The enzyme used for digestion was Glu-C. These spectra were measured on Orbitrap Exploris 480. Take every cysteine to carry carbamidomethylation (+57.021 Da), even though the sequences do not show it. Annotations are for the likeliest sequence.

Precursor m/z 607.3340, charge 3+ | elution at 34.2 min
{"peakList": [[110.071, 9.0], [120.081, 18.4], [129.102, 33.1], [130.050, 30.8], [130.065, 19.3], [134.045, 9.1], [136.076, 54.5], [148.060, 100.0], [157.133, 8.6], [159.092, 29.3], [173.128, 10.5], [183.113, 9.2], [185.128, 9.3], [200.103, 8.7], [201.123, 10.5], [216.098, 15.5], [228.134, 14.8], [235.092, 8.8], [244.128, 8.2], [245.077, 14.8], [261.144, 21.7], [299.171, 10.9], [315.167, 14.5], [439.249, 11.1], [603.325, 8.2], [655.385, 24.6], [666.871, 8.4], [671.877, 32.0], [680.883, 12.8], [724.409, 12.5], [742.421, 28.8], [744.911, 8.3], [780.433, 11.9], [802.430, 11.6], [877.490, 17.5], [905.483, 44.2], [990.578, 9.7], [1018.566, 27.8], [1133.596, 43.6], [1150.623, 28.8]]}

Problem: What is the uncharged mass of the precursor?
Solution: 1818.980 Da, the result of (m/z minus 1.00728) times 3.

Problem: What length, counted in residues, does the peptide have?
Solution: Its length is 16 residues.

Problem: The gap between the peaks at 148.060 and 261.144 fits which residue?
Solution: The residue matching the gap of 113.084 is leucine or isoleucine (L/I), residue mass 113.084.

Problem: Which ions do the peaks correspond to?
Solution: 148.060 [y1] | 261.144 [y2] | 802.430 [y7] | 228.134 [b2] | 315.167 [b3] | 655.385 [b6] | 742.421 [b7] | 905.483 [b8] | 1018.566 [b9] | 1133.596 [b10] | 680.883 [b12++] | 744.911 [b13++] | 780.433 [b14++] | 130.050 [y1-H2O] | 724.409 [b7-H2O] | 671.877 [b12-H2O++] | 877.490 [a8] | 990.578 [a9] | 157.133 [int LA-CO] | 185.128 [int LA] | 200.103 [int QA] | 244.128 [int DK] | 299.171 [int VQA] | 136.076 [Y immonium]

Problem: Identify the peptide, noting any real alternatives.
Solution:
1) LNSRLASYLDKVQALE (0.99)

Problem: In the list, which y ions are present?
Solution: y1, y2 and y7.

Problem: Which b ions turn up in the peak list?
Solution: b2, b3, b6, b7, b8, b9, b10, b12, b13 and b14.

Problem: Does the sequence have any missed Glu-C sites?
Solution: Zero.

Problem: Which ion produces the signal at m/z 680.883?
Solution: At m/z 680.883: b12++, corresponding to the first 12 residues (LNSRLASYLDKV), charge 2+.